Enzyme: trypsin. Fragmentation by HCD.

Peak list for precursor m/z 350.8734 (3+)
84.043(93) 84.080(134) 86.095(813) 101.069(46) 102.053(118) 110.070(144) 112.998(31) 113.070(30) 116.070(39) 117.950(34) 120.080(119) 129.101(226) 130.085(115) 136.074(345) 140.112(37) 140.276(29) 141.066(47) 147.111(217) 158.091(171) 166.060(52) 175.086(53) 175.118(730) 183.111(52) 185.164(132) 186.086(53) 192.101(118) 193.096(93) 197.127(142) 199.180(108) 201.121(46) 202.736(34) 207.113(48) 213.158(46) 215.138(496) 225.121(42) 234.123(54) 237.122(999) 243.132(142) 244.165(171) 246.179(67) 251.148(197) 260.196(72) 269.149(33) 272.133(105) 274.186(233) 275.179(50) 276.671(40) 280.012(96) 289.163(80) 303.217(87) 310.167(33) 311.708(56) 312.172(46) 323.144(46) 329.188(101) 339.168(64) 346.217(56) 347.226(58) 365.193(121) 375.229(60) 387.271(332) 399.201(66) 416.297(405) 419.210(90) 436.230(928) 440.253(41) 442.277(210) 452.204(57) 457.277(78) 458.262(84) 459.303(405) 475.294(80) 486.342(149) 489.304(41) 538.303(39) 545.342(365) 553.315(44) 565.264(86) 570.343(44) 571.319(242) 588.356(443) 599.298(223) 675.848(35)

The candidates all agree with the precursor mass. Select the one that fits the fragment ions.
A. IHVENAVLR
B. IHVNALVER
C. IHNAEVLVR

IHNAEVLVR, choice C. b and y ion matches: 3 for A, 2 for B and 8 for C.

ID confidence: 99%
Fragment annotation:
ion	m/z
immonium E-H2O	84.043
immonium L/I	86.095
immonium E	102.053
immonium H	110.070
y1-NH3	158.091
y1	175.118
b2	251.148
y2	274.186
internal-HNA	323.144
b3	365.193
y3	387.271
b4-NH3	419.210
b4	436.230
y4	486.342
b5	565.264